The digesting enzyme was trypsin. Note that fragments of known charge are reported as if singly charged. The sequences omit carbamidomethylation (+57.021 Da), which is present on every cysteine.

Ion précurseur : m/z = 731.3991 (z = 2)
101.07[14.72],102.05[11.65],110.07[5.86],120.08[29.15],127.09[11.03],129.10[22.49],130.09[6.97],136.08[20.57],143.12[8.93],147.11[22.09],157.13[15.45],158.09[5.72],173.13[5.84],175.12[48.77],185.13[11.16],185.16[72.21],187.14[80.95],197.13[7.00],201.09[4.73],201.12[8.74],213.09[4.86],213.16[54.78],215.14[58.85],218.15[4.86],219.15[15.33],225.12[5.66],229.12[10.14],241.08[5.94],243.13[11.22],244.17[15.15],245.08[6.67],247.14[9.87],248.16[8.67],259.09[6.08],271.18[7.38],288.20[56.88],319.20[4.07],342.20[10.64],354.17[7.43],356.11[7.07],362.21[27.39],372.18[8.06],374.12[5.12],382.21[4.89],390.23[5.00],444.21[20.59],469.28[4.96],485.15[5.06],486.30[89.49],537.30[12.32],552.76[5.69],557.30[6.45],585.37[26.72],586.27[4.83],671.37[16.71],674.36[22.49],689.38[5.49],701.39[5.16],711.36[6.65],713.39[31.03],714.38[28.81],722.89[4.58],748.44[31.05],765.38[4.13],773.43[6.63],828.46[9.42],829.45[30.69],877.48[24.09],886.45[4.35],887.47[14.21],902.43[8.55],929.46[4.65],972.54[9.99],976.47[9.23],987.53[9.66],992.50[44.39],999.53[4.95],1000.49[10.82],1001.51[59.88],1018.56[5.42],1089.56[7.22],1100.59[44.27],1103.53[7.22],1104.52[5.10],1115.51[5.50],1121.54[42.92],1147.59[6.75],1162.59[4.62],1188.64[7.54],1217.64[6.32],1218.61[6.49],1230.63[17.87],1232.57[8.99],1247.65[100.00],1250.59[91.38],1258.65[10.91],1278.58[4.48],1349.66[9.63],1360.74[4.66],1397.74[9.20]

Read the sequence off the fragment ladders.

Neutral precursor mass: 1460.784 Da, from m/z 731.3991 at charge 2+.

We read the y series from the C-terminus, starting from water plus a proton (19.018):
y1 147.11: +128.09 = K
y2 248.16: +101.05 = T
y3 319.20: +71.04 = A
y4 390.23: +71.03 = A
y5 537.30: +147.07 = F
y6 674.36: +137.06 = H
y7 773.43: +99.07 = V
y8 887.47: +114.04 = N
y9 1001.51: +114.04 = N
y10 1100.59: +99.08 = V
y11 1247.65: +147.06 = F
y12 1360.74: +113.09 = L/I
MH+ exceeds the last y ion by 101.05, corresponding to T

b series from the N-terminal end, starting value H+ (1.007):
b2 215.14: +214.13 = a gap that may be L/I + T (this step gives no order)
b3 362.21: +147.07 = F

Match = TIFVNNVHFAATK, mass (calc.) = 1460.778 Da. The mass differences alone cannot distinguish L from I.

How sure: near certain, 99%
Labelled peaks: 1247.65 = y11; 187.14 = a2; 1001.51 = y9; 215.14 = b2; 1100.59 = y10; 120.08 = Imm-F; 362.21 = b3; 129.10 = y1-H2O; 674.36 = y6; 147.11 = y1; 1230.63 = y11-NH3; 887.47 = y8; 537.30 = y5; 248.16 = y2; 197.13 = b2-H2O; 130.09 = y1-NH3; 773.43 = y7; 110.07 = Imm-H; 390.23 = y4; 1360.74 = y12; 722.89 = parent-NH3++; 319.20 = y3